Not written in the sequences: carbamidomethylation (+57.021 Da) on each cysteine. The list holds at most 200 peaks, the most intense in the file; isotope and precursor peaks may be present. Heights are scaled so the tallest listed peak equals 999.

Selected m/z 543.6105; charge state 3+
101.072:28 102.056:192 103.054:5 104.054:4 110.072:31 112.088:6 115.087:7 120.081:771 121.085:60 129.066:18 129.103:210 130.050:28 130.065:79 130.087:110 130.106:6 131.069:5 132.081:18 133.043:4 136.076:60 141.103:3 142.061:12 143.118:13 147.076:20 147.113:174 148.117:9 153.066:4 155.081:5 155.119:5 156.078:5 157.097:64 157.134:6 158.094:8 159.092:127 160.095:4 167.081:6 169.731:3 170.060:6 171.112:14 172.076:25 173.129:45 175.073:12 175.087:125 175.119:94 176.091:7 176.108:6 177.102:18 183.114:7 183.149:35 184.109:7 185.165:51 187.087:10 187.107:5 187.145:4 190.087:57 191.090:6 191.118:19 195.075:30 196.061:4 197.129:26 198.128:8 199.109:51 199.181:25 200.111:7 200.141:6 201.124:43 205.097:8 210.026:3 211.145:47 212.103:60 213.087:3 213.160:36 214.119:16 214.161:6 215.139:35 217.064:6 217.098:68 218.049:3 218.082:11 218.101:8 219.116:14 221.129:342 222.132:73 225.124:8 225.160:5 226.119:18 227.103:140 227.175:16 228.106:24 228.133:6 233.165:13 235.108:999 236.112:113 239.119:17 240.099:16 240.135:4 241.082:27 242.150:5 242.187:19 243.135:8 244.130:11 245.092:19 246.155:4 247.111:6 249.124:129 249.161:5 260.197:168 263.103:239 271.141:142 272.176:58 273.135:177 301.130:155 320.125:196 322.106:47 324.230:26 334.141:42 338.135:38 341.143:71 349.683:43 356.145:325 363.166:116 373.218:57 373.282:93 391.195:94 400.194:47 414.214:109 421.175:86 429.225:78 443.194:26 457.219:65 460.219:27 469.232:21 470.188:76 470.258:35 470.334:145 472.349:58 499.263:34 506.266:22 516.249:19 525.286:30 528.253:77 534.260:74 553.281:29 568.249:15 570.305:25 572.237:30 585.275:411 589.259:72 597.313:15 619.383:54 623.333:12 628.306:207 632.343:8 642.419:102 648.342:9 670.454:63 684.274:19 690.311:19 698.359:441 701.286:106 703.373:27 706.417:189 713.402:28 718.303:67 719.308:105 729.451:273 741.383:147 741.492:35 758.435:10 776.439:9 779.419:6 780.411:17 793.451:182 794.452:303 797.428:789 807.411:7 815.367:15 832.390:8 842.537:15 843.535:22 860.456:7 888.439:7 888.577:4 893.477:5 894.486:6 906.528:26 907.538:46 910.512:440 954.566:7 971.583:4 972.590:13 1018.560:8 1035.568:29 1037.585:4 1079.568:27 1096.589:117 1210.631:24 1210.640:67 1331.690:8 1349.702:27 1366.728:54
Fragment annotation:
imm E: 102.056
imm H: 110.072
imm R-NH3: 112.088
imm F: 120.081
imm F iso1: 121.085
int. GV-CO: 129.103
int. LG-CO: 143.118
int. GV: 157.097
y1-NH3: 158.094
imm W: 159.092
imm W iso1: 160.095
int. LG: 171.112
y1: 175.119
int. FG-CO: 177.102
int. IV-CO: 185.165
int. FG: 205.097
int. IV: 213.160
int. VN: 214.119
a2: 235.108
a2 iso1: 236.112
b2-H2O: 245.092
b2: 263.103
int. GVN: 271.141
int. NW-CO: 273.135
int. NW: 301.130
b3: 320.125
y6²⁺: 349.683
y3: 391.195
int. NWI: 414.214
int. GVNW: 457.219
y4: 528.253
y5-NH3: 568.249
y5: 585.275
y10-NH3²⁺: 597.313
y6: 698.359
y7-H2O: 779.419
y7: 797.428
b7-NH3: 815.367
y8-NH3: 893.477
y8: 910.512
y9-NH3: 1079.568
y9: 1096.589
y10: 1210.631
y12-NH3: 1349.702
y12: 1366.728
Sequence: DFGVNWIVLGHSER 0.98
Modifications: none
Calculated monoisotopic mass: 1627.8107 Da
Precursor error: -0.6 ppm
Intensity explained: 50%
Bond coverage: 11 of 13
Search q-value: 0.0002
Source protein: Triosephosphate isomerase, glycosomal (P04789)
Protein's organism: Trypanosoma brucei
Observed mass: 1627.810 Da

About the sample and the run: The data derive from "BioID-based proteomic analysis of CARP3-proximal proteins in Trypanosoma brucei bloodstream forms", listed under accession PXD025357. The sample comes from Trypanosoma brucei. Sample conditions: material: cells; time: bloodstream form. Protein cleavage by trypsin. Data were collected on Q Exactive. The software merged each recognised isotope cluster into one peak at charge 1.